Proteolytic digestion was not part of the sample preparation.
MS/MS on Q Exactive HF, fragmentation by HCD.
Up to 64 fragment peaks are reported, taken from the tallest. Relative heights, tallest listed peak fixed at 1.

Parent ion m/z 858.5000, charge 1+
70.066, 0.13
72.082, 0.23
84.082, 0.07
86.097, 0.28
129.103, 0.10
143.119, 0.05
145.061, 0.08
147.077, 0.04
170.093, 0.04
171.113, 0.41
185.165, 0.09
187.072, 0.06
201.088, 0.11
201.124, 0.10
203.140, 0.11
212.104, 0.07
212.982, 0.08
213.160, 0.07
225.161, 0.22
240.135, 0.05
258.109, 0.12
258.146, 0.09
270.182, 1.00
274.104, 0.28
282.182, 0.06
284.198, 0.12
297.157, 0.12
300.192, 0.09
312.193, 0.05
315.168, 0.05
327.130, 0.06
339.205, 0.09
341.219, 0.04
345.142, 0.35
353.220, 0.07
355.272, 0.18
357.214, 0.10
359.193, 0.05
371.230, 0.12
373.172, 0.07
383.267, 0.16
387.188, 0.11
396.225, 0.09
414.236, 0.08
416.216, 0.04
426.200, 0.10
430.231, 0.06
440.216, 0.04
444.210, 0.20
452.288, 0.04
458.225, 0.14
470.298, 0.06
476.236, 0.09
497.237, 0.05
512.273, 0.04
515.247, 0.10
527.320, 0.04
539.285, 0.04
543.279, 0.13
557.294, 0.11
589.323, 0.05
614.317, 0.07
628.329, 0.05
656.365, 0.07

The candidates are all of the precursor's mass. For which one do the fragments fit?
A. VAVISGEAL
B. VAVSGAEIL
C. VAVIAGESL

Choice A, VAVISGEAL.

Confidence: 98%
Peak labels:
  270.182 b3
  171.113 b2
  345.142 int. SGEA
  274.104 int. SGE
  86.097 immonium L/I
  72.082 immonium V
  355.272 a4
  383.267 b4
  458.225 y5-H2O
  371.230 int. AVIS
  258.109 int. GEA
  284.198 int. AVI
  387.188 int. ISGE
  203.140 y2
  357.214 int. VISG
  476.236 y5
  258.146 int. ISG
  300.192 int. VIS
  656.365 b7
  470.298 b5
  282.182 int. VIS-H2O
  143.119 a2
  240.135 int. ISG-H2O
  589.323 y6
  527.320 b6
  452.288 b5-H2O